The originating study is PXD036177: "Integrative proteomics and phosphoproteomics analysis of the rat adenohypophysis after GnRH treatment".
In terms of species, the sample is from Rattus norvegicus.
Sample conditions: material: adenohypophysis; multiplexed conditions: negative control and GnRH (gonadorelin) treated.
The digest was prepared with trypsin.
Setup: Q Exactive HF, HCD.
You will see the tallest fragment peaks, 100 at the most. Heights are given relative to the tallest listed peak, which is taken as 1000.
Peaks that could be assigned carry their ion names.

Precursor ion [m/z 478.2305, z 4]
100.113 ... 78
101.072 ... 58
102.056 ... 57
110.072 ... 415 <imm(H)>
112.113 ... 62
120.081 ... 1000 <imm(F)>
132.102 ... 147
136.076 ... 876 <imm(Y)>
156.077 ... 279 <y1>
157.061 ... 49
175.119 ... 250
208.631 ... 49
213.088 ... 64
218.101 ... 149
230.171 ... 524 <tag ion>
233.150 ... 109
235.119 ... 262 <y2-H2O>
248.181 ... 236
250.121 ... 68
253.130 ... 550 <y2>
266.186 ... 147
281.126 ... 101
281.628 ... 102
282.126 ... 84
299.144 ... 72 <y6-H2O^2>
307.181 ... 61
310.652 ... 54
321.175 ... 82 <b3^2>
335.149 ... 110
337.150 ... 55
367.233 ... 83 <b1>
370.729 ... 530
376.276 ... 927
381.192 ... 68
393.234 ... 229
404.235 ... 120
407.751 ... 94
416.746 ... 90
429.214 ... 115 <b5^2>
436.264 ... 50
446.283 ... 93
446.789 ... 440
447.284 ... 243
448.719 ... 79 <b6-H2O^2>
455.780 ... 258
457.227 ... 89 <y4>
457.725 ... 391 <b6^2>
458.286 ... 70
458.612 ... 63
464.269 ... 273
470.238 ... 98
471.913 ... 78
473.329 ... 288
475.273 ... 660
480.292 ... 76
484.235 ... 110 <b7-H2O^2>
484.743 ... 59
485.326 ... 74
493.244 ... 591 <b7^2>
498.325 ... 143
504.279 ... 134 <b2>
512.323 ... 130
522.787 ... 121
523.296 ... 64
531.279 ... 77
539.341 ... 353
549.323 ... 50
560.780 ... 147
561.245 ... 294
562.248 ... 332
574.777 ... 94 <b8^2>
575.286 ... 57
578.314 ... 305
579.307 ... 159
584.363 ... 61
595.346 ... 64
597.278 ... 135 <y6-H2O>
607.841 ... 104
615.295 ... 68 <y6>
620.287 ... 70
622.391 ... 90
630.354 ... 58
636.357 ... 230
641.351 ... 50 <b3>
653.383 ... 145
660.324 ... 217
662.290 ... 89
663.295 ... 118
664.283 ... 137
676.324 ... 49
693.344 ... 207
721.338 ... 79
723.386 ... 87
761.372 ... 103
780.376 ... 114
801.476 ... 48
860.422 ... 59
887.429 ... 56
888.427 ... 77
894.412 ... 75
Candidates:
* [+229.1629]-HHHTDGAYFGTGFPH - 99%
Share of listed intensity explained: 34% | Cleavages seen: 11 of 14 | Protein's organism: Rattus norvegicus | Observed mass: 1908.893 Da | Termini: one end was not made by the enzyme